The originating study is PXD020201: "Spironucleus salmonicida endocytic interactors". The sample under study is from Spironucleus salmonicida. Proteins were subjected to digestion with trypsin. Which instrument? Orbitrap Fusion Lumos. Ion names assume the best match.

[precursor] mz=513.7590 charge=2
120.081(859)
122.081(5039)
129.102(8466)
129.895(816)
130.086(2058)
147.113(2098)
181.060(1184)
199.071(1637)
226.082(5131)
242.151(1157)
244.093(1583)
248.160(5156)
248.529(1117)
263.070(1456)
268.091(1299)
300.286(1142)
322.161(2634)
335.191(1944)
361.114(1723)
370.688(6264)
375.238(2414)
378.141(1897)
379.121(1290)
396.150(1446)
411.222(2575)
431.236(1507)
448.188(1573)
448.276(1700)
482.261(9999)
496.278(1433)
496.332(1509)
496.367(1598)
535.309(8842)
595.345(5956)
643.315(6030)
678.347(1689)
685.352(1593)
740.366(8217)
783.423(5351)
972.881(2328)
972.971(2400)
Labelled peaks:
mz,ion
147.113,y1 +K
248.160,y2 +T
411.222,y3 +Y
482.261,y4 +A
595.345,y5 +L
783.423,y7 +ST
244.093,b2 +EN
129.102,y1-18
130.086,y1-17
226.082,b2-18
Candidate: ENSTLAYTK
Conf.: confident
Matched intensity: 39%
Protein: Uncharacterized protein (SS50377_19235, V6LAM0)
Stretches of unproven order: E1-N2, S3-T4
Apparently also in the isolation window: IQDKEAIPPDQQR/3 at m/z 513.27, with b2 242.151, y3 431.236, y5 643.315, b6 685.352, y6 740.366